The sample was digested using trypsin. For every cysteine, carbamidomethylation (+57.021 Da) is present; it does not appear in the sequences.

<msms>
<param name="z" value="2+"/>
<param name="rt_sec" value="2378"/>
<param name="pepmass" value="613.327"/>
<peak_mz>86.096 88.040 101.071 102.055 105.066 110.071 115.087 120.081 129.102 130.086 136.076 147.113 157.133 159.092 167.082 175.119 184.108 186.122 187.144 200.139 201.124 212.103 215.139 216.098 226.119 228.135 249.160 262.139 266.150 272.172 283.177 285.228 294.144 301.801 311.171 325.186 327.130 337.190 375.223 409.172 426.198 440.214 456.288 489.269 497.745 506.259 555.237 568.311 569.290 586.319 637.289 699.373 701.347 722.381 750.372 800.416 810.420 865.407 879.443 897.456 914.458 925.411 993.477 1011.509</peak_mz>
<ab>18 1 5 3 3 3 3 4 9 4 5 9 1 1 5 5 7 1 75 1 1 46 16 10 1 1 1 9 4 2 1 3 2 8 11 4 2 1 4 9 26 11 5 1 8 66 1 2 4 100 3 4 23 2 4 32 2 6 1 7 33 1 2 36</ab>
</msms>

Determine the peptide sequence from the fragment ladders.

Precursor neutral mass is 1224.639 Da (m/z 613.327, charge state 2+).

The y series is read from the C-terminus and starts from water plus a proton (19.018):
y1 147.113: +128.095 = K
y2 262.139: +115.026 = D
y3 375.223: +113.084 = L/I
y4 489.269: +114.046 = N
y5 586.319: +97.050 = P
y6 701.347: +115.028 = D
y7 800.416: +99.069 = V
y8 914.458: +114.042 = N
y9 1011.509: +97.051 = P
Between the last y ion and the whole peptide (MH+): 214.14 = possibly L/I + T (order not shown)

These steps get as far as {214.14}PNVDPNLDK, leaving the gaps open. L stands for leucine or isoleucine, which have the same mass.

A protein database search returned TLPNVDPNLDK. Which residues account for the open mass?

214.14 = TL (calculated 214.132)
Total: 1224.635 Da calculated, 1224.639 Da from the precursor.

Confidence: 99%
Fragment assignments:
ion	m/z
y5	586.32
a2	187.14
y9^2	506.26
internal PN	212.10
y9	1011.51
y8	914.46
y7	800.42
internal PNVD	426.20
y6	701.35
immonium L/I	86.10
b2	215.14
internal DPNL	440.21
internal PNV	311.17
y1-H2O	129.10
y1	147.11
y2	262.14
y9-NH3^2	497.75
internal PN-CO	184.11
y1-NH3	130.09
y3	375.22
internal LPN	325.19
y5-NH3	569.29
y5-H2O	568.31
internal DPN	327.13
y4	489.27
internal NL	228.14
internal NL-CO	200.14
immonium D	88.04